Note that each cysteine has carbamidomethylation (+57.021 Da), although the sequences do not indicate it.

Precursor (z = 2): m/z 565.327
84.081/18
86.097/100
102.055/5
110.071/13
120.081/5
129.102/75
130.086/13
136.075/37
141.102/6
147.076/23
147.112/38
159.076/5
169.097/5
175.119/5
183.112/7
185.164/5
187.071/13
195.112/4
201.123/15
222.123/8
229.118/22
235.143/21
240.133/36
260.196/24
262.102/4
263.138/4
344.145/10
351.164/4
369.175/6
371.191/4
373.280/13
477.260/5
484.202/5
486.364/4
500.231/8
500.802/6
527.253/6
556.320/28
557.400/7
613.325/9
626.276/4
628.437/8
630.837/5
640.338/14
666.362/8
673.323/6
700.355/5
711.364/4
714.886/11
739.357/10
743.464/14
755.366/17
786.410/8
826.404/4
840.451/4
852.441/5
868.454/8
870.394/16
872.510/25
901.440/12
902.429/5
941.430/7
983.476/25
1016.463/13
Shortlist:
#1 EKEDAAIILK (99%)
Monoisotopic mass: 1128.6390 Da | Precursor neutral mass: 1128.639 Da
Annotated peaks: 86.10 Imm-L/I, 129.10 y1-H2O, 147.11 y1, 240.13 b2-H2O, 556.32 parent-H2O(2+), 872.51 y8, 260.20 y2, 84.08 Imm-K-NH3, 743.46 y7, 187.07 internal-DA, 130.09 y1-NH3, 373.28 y3, 739.36 b7-H2O, 628.44 y6, 557.40 y5, 500.80 y9(2+), 369.18 b3-H2O, 159.08 internal-DA-CO, 852.44 b8-H2O, 484.20 b4-H2O, 102.06 a1, 626.28 b6-H2O, 486.36 y4, 371.19 internal-DAAI

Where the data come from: Taxonomy: Nasonia vitripennis. Protein digestion was performed with trypsin. Acquisition instrument: Q Exactive HF.